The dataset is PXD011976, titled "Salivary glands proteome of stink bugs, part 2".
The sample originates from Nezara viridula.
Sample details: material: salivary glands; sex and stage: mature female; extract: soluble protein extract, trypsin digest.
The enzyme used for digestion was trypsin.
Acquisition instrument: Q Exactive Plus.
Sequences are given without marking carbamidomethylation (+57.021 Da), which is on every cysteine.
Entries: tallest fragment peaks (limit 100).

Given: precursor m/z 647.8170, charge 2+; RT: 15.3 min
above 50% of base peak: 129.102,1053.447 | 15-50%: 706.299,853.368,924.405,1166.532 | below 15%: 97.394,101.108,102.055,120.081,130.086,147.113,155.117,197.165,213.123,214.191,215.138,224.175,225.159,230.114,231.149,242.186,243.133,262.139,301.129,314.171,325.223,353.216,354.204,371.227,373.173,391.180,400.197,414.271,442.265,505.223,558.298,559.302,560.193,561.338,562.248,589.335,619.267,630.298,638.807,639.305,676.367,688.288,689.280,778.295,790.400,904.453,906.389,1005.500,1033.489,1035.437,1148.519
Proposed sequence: KIEAFSGGNEDK
Estimated probability: 0.99
Modifications: none | Explained intensity: 91% | Bond coverage: 11 of 11 | Organism: Nezara viridula | Order not shown by the fragments: none
Labelled peaks: 129.102 = y1-H2O; 1053.447 = y10; 924.405 = y9; 1166.532 = y11; 853.368 = y8; 706.299 = y7; 262.139 = y2; 639.305 = p-NH3++; 147.113 = y1; 242.186 = b2; 619.267 = y6; 1035.437 = y10-H2O; 101.108 = a1; 1148.519 = b11; 371.227 = b3; 130.086 = y1-NH3; 224.175 = b2-H2O; 638.807 = p-H2O++; 353.216 = b3-H2O; 442.265 = b4; 589.335 = b5; 1033.489 = b10; 562.248 = y5; 214.191 = a2; 225.159 = b2-NH3; 301.129 = y6-H2O++; 505.223 = y4; 561.338 = a5; 414.271 = a4; 904.453 = b9; 120.081 = imm F; 391.180 = y3; 676.367 = b6; 243.133 = internal IE; 314.171 = internal IEA; 688.288 = y7-H2O; 1005.500 = a10; 373.173 = y3-H2O; 215.138 = internal IE-CO; 354.204 = b3-NH3; 102.055 = imm E; 906.389 = y9-H2O